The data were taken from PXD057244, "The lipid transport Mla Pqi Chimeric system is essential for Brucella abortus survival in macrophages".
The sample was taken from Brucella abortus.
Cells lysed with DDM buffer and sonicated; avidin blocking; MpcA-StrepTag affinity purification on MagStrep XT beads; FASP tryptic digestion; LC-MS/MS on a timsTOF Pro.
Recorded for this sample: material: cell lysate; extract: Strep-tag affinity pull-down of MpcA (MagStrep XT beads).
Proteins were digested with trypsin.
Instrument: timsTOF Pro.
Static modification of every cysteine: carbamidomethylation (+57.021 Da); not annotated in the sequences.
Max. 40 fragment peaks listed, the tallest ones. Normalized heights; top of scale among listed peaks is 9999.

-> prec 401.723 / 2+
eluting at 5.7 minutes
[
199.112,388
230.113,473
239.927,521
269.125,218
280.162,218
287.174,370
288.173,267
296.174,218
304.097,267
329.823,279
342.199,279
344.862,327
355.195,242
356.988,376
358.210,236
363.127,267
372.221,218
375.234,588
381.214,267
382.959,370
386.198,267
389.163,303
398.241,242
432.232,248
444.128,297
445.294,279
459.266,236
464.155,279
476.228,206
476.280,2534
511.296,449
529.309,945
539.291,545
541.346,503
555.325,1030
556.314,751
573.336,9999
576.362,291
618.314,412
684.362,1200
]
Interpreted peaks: 375.23: y3 +VTR, 476.28: y4 +T, 573.34: y5 +P, 287.17: y5²⁺, 230.11: b2 +TQ, 358.21: y3-NH3, 555.33: y5-H2O, 556.31: y5-NH3, 684.36: y6-NH3, 342.20: y6-H2O²⁺
Best match: TQPTVTR, probability 95%
Elemental formula: C33H59N11O12 | Monoisotopic mass: 801.4345 Da | Cleavages seen: 3 of 6 | Organism: Brucella abortus